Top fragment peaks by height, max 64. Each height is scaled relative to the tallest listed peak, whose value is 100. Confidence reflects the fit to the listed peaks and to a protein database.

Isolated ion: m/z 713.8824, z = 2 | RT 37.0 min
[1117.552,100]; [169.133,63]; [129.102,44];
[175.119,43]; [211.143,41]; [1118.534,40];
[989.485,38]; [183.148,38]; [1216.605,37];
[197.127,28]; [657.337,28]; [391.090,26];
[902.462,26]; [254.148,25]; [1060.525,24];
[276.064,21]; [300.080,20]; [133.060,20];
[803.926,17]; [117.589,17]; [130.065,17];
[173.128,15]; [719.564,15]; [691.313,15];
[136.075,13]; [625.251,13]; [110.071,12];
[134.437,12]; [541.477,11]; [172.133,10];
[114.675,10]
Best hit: IPVGASGSEQNIVR (confidence 99%)
PTMs: none
Molecular formula: C60H103N19O21
Calculated mass: 1425.7576 Da
Precursor mass error: -5.1 ppm
Matched intensity: 59%
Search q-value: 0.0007
Protein match: Lipoprotein (NITMOv2_1120, A0A0K2G9A4)
Position in protein: 40-53
Order taken from the database: G7-V13
Peak identities: 175.119 is y1, 902.462 is y8, 989.485 is y9, 1060.525 is y10, 1117.552 is y11, 1216.605 is y12, 657.337 is y13^2, 211.143 is b2, 183.148 is a2, 169.133 is int(PV-CO), 197.127 is int(PV), 254.148 is int(PVG)

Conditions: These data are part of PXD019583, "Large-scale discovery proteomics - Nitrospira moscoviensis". Taxonomy: Nitrospira moscoviensis. Enzyme used for proteolysis: trypsin. The instrument was Q Exactive.